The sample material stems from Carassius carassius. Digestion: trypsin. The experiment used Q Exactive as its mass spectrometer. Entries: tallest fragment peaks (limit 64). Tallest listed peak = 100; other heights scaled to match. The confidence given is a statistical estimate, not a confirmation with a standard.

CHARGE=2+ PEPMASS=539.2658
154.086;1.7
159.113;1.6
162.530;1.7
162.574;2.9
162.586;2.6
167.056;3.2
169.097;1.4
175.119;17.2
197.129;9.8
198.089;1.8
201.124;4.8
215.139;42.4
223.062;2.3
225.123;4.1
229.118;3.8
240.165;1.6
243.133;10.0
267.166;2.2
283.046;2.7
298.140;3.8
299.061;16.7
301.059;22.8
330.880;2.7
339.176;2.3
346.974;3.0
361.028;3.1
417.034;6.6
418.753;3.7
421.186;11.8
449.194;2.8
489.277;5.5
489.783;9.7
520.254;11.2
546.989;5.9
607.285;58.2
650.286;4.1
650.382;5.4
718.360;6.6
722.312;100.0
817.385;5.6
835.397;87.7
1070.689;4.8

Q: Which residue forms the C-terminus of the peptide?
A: Arginine, R.

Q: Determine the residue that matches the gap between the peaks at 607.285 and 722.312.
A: Gap of 115.027 observed, consistent with residue mass 115.027 for aspartate (D).

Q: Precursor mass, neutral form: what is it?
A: 1076.517 Da; that is (m/z − 1.00728) times 2.

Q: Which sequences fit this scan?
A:
1. EIIDSVMDR 99%

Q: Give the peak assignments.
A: y1 (175.119); internal ID-CO (201.124); a2 (215.139); b2-H2O (225.123); internal ID (229.118); b2 (243.133); y3 (421.186); y4 (520.254); y5 (607.285); y6 (722.312); y7-H2O (817.385); y7 (835.397)

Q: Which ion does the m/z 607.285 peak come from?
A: The m/z 607.285 peak is y5, meaning the last 5 residues (SVMDR), charge 1+.

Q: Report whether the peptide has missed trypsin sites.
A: No site was missed.